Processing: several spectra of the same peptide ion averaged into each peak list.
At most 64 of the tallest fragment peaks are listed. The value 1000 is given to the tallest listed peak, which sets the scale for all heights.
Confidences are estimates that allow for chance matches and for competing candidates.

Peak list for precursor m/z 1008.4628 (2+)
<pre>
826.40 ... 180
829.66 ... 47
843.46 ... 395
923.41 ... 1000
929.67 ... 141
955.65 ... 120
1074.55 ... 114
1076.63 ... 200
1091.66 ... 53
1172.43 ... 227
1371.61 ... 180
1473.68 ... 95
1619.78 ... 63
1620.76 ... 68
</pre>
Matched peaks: 826.40 = y6, 923.41 = y7, 1076.63 = b10-NH3, 1371.61 = y11, 1619.78 = y13, 1620.76 = y13 M+1
Interpretation: VSPLFTSLTFPC(+57.02)EISHT(+79.97) - 35% or VSPLFTSLTFPC(+57.02)EIS(+79.97)HT - 30% or VSPLFTS(+79.97)LTFPC(+57.02)EISHT - 10% or VS(+79.97)PLFTSLTFPC(+57.02)EISHT - 5%

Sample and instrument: Species of origin: Plasmodium falciparum. Precursors were fragmented using CID. Fragment tolerance: 0.5 m/z.